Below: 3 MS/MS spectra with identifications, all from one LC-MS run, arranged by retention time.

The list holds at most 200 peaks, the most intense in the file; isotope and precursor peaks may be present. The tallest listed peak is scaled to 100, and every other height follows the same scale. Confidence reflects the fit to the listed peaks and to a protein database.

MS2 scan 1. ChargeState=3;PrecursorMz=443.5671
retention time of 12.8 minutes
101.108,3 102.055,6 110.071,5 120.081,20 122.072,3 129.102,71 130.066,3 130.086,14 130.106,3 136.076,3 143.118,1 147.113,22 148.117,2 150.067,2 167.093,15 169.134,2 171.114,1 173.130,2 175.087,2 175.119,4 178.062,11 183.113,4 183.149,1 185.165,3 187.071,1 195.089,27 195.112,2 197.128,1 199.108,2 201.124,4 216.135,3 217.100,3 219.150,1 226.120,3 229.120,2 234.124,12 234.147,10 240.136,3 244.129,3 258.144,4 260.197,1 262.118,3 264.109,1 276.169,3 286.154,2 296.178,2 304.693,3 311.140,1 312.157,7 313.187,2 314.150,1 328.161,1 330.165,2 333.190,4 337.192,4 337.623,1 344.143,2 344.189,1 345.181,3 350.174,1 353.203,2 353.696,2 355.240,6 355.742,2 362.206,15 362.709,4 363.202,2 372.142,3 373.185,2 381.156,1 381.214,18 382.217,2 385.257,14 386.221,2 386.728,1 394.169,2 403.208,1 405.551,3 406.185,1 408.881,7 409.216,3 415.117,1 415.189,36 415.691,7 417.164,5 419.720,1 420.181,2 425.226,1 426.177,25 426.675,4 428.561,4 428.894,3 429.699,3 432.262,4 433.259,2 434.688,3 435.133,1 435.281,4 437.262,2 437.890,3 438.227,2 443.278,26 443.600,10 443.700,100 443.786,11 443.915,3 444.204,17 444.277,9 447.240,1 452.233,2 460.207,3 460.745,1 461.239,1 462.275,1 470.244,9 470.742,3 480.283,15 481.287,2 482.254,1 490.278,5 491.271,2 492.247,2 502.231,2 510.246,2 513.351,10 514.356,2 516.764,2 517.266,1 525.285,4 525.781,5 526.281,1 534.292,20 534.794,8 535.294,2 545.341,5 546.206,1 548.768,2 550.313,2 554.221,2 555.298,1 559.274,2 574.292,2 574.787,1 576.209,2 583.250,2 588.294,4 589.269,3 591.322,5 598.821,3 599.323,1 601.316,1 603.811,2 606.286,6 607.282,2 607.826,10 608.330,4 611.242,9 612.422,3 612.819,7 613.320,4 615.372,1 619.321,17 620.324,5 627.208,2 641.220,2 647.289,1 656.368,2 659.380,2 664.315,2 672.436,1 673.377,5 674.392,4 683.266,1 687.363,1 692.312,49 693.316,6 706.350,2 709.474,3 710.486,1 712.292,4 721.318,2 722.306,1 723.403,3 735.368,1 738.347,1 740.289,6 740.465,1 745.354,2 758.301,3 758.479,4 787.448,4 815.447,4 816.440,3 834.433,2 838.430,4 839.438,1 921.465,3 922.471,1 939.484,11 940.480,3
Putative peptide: NFKTDDKVFSK - 0.99
PTMs: none | Protein match: Leucine--tRNA ligase (leuS, Q6LZD2) | Precursor neutral mass: 1327.679 Da
Fragment matches: 101.108 = immonium K, 120.081 = immonium F, 129.102 = y_1-H2O, 130.086 = y_1-NH3, 130.106 = y_1-H2O+i, 147.113 = y_1, 148.117 = y_1+i, 216.135 = y_2-H2O, 234.124 = a_2, 234.147 = y_2, 262.118 = b_2, 296.178 = y_5-NH3^2, 304.693 = y_5^2, 345.181 = int. KTD, 353.203 = y_6-H2O^2, 353.696 = y_6-NH3^2, 362.206 = y_6^2, 362.709 = y_6^2+i, 363.202 = y_3-H2O, 373.185 = b_3-NH3, 381.214 = y_3, 382.217 = y_3+i, 405.551 = y_10^3, 419.720 = y_7^2, 437.890 = parent-NH3^3, 438.227 = parent-NH3^3+i, 460.207 = int. KTDD, 461.239 = y_8-H2O^2, 462.275 = y_4-H2O, 470.244 = y_8^2, 470.742 = y_8^2+i, 480.283 = y_4, 481.287 = y_4+i, 492.247 = int. FKTD, 525.285 = y_9-H2O^2, 525.781 = y_9-NH3^2, 526.281 = y_9-NH3^2+i, 534.292 = y_9^2, 534.794 = y_9^2+i, 535.294 = y_9^2+2i, 589.269 = b_5-NH3, 598.821 = y_10-H2O^2, 599.323 = y_10-H2O^2+i, 606.286 = b_5, 607.826 = y_10^2, 608.330 = y_10^2+i, 721.318 = b_6, 723.403 = y_6, 838.430 = y_7, 839.438 = y_7+i, 921.465 = y_8-H2O, 922.471 = y_8-H2O+i, 939.484 = y_8, 940.480 = y_8+i
Probable second peptide in the scan: RIYGEPVKPLR (3+), giving 175.119 = y_1, 385.257 = y_3, 433.259 = b_3, 490.278 = b_4, 513.351 = y_4, 612.422 = y_5, 619.321 = b_5, 709.474 = y_6, 815.447 = b_7

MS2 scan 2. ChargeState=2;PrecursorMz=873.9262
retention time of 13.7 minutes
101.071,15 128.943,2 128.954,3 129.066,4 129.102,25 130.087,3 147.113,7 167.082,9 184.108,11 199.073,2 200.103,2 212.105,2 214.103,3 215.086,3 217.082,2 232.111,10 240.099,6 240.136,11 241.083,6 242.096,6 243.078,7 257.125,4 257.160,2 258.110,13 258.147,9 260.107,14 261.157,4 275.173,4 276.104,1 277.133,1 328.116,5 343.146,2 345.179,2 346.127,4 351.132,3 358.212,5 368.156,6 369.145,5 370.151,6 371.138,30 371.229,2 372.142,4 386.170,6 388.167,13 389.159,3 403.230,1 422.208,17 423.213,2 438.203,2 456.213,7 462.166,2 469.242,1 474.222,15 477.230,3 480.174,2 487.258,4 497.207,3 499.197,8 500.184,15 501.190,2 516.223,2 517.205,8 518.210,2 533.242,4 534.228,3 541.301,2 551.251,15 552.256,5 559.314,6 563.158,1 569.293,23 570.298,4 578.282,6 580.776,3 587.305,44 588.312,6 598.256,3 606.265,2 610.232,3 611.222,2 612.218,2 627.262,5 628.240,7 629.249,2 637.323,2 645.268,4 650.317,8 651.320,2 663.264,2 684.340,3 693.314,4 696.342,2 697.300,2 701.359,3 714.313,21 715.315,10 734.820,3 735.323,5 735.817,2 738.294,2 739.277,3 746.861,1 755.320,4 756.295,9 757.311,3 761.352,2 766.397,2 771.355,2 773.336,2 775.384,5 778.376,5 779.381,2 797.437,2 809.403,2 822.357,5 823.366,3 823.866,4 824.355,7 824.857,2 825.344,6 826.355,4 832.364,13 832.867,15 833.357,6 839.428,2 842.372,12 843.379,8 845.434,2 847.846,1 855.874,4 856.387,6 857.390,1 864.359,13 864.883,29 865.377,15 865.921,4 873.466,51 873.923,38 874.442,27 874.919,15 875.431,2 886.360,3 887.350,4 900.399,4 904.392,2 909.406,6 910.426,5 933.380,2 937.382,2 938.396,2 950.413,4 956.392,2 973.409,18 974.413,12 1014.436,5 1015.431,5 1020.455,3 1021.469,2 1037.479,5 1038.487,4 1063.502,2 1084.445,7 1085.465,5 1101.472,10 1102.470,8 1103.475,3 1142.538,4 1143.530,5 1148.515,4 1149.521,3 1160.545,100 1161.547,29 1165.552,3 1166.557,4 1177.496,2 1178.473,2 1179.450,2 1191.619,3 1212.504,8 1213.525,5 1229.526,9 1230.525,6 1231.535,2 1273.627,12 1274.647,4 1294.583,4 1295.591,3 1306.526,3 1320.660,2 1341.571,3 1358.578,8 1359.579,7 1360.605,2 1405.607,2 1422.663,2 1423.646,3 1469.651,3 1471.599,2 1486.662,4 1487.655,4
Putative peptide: ESEKIPIQEDTSENK - 0.99
PTMs: none | Protein match: Conserved hypothetical Archael protein (MMP1533, Q6LX20) | Precursor neutral mass: 1745.838 Da
Fragment matches: 101.071 = immonium Q, 129.102 = y_1-H2O, 130.087 = y_1-NH3, 147.113 = y_1, 199.073 = b_2-H2O, 217.082 = b_2, 261.157 = y_2, 328.116 = b_3-H2O, 345.179 = int. SEK, 346.127 = b_3, 371.229 = int. EKI, 456.213 = b_4-H2O, 474.222 = b_4, 477.230 = y_4, 559.314 = a_5, 569.293 = b_5-H2O, 570.298 = b_5-H2O+i, 578.282 = y_5, 580.776 = y_10^2, 587.305 = b_5, 588.312 = b_5+i, 637.323 = y_11^2, 693.314 = y_6, 701.359 = y_12^2, 735.323 = b_13-NH3^2, 797.437 = b_7, 809.403 = y_14^2, 822.357 = y_7, 823.366 = y_7+i, 873.923 = parent^2, 933.380 = y_8-NH3, 950.413 = y_8, 1063.502 = y_9, 1142.538 = y_10-H2O, 1143.530 = y_10-NH3, 1160.545 = y_10, 1161.547 = y_10+i, 1273.627 = y_11, 1469.651 = b_13-NH3
Probable second peptide in the scan: QMQEQQMQYEM(ox)QK (2+), giving 260.107 = b_2, 275.173 = y_2, 388.167 = b_3, 422.208 = y_3, 517.205 = b_4, 551.251 = y_4, 645.268 = b_5, 714.313 = y_5, 842.372 = y_6, 973.409 = y_7, 1101.472 = y_8, 1229.526 = y_9, 1358.578 = y_10

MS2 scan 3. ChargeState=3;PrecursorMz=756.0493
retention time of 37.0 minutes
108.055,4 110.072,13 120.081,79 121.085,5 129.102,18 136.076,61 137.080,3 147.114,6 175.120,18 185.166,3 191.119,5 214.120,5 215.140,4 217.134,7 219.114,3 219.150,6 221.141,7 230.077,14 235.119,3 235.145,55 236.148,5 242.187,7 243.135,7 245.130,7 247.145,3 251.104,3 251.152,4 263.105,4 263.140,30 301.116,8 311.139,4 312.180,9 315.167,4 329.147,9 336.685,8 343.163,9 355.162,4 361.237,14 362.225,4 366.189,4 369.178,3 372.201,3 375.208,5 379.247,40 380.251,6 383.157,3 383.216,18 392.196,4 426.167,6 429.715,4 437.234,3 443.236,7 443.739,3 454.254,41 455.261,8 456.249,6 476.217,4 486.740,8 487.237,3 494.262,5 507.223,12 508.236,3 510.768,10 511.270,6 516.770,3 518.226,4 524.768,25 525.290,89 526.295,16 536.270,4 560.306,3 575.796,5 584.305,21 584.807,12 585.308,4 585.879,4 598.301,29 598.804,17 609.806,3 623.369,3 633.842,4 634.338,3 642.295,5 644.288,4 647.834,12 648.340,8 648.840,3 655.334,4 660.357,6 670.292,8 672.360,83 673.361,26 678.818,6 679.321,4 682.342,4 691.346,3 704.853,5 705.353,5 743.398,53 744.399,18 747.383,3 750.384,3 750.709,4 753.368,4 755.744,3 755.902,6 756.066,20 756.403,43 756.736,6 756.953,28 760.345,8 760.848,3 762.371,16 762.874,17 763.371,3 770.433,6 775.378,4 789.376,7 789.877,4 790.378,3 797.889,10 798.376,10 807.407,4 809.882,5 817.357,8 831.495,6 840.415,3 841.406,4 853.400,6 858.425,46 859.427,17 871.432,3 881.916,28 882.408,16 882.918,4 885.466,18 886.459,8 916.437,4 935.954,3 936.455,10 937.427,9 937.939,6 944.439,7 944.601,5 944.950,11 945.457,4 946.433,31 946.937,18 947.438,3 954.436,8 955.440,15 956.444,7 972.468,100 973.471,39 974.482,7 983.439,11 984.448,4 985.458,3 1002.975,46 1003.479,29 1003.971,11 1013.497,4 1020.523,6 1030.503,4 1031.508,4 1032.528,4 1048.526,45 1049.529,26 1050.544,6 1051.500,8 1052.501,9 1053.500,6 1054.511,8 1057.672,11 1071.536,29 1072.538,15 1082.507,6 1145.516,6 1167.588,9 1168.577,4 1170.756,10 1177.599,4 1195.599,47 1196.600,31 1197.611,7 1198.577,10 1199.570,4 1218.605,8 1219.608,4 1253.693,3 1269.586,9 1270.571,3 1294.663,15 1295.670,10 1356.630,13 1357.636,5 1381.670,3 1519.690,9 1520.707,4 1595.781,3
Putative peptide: KLHPFFDYFVNDAFAAAHR - 0.99
PTMs: none | Protein match: Phosphoglycerate kinase (pgk, P62423) | Precursor neutral mass: 2265.126 Da
Fragment matches: 110.072 = immonium H, 120.081 = immonium F, 121.085 = immonium F+i, 136.076 = immonium Y, 137.080 = immonium Y+i, 175.120 = y_1, 191.119 = int. AF-CO, 214.120 = int. VN, 217.134 = int. PF-CO, 219.114 = int. AF, 219.150 = int. FV-CO, 235.119 = int. HP, 242.187 = b_2, 245.130 = int. PF, 247.145 = int. FV, 251.152 = int. LH, 263.105 = int. FD, 301.116 = int. NDA, 311.139 = int. YF, 312.180 = y_2, 329.147 = int. VND, 336.685 = y_6^2, 361.237 = b_3-H2O, 366.189 = y_3-NH3, 372.201 = y_7^2, 379.247 = b_3, 380.251 = b_3+i, 383.216 = y_3, 392.196 = int. PFF, 426.167 = int. FDY, 429.715 = y_8^2, 443.236 = b_7^2, 443.739 = b_7^2+i, 454.254 = y_4, 455.261 = y_4+i, 476.217 = int. FVND, 486.740 = y_9^2, 487.237 = y_9^2+i, 507.223 = int. PFFD, 524.768 = b_8^2, 525.290 = y_5, 526.295 = y_5+i, 536.270 = y_10^2, 598.301 = b_9^2, 598.804 = b_9^2+i, 609.806 = y_11^2, 623.369 = b_5, 647.834 = b_10^2, 648.340 = b_10^2+i, 648.840 = b_10^2+2i, 655.334 = y_6-NH3, 670.292 = int. PFFDY, 672.360 = y_6, 673.361 = y_6+i, 704.853 = b_11^2, 705.353 = b_11^2+i, 743.398 = y_7, 744.399 = y_7+i, 753.368 = b_12-H2O^2, 762.371 = b_12^2, 762.874 = b_12^2+i, 763.371 = b_12^2+2i, 770.433 = b_6, 789.376 = b_13-NH3^2, 789.877 = b_13-NH3^2+i, 790.378 = b_13-NH3^2+2i, 797.889 = b_13^2, 817.357 = int. PFFDYF, 840.415 = y_8-H2O, 841.406 = y_8-NH3, 858.425 = y_8, 859.427 = y_8+i, 871.432 = b_14^2, 885.466 = b_7, 944.439 = y_16^2, 955.440 = y_9-NH3, 956.444 = y_9-NH3+i, 972.468 = y_9, 973.471 = y_9+i, 974.482 = y_9+2i, 1031.508 = b_8-NH3, 1048.526 = b_8, 1049.529 = b_8+i, 1054.511 = y_10-NH3, 1071.536 = y_10, 1072.538 = y_10+i, 1195.599 = b_9, 1196.600 = b_9+i, 1197.611 = b_9+2i, 1218.605 = y_11, 1219.608 = y_11+i, 1294.663 = b_10, 1295.670 = b_10+i, 1381.670 = y_12
Probable second peptide in the scan: DGGIILINTLKDIK (2+), giving 147.114 = y_1, 230.077 = b_3, 343.163 = b_4, 456.249 = b_5, 831.495 = y_7, 1057.672 = y_9, 1170.756 = y_10

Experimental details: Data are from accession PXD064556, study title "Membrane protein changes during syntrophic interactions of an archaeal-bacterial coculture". The study covers Nitratidesulfovibrio vulgaris str. Hildenborough and Methanococcus maripaludis S2. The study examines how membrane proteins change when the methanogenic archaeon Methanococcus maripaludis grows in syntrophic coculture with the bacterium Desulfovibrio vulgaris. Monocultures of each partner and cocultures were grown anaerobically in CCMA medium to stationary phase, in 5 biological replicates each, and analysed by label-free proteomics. Conditions of this sample: treatment: monoculture; material: whole cells; medium: CCMA medium, anaerobic, 37 °C; time: stationary phase. Digested with trypsin. Which instrument and fragmentation? Orbitrap Exploris 480 and HCD.